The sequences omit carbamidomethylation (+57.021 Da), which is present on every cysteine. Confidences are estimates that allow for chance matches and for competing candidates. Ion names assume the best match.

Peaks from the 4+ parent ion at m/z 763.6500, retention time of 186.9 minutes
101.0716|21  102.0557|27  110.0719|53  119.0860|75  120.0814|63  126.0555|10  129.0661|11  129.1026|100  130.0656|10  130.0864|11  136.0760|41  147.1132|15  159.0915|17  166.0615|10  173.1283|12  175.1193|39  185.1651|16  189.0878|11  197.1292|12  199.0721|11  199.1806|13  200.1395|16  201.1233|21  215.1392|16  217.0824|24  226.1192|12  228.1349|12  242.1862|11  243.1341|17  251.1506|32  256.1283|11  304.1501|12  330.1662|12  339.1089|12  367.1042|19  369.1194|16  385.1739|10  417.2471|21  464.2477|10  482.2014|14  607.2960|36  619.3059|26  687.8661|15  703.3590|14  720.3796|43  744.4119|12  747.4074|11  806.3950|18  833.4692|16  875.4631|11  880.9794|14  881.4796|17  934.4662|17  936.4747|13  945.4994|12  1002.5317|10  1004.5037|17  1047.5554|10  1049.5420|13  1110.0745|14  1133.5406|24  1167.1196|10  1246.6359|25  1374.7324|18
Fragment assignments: 175.1193 [y1 +R], 417.2471 [y3 +LE], 619.3059 [y5 +SD], 747.4074 [y6 +K], 875.4631 [y7 +Q], 1004.5037 [y8 +E], 1133.5406 [y9 +E], 1246.6359 [y10 +L], 1374.7324 [y11 +K], 687.8661 [y11²⁺], 744.4119 [y12²⁺ +I], 880.9794 [y15²⁺ +SSV], 945.4994 [y16²⁺ +E], 1110.0745 [y19²⁺ +SEL], 251.1506 [b2 +LH], 607.2960 [b5 +NNQ], 304.1501 [b5²⁺], 720.3796 [b6 +L], 833.4692 [b7 +I], 1049.5420 [b9 +SE], 703.3590 [b6-NH3], 330.1662 [internal ISE], 101.0716 [Imm-Q], 102.0557 [Imm-E], 110.0719 [Imm-H], 881.4796 [y15²⁺ 13C]
Possible peptides:
- LHNNQLISELESSVIKLEEQKSDLER (probable)
Error: -5.7 ppm
Protein match: Cytospin-B (SPECC1, Q5M775)
Protein positions: 680-705

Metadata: Sample source (organism): Homo sapiens. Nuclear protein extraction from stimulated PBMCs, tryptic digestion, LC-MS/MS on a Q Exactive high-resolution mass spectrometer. Sample details: material: peripheral blood mononuclear cells; treatment: inflammatory stimulation; extract: nuclear proteins; method: Q Exactive LC-MS/MS. Enzymatic digestion was performed using trypsin. Fragmented by HCD.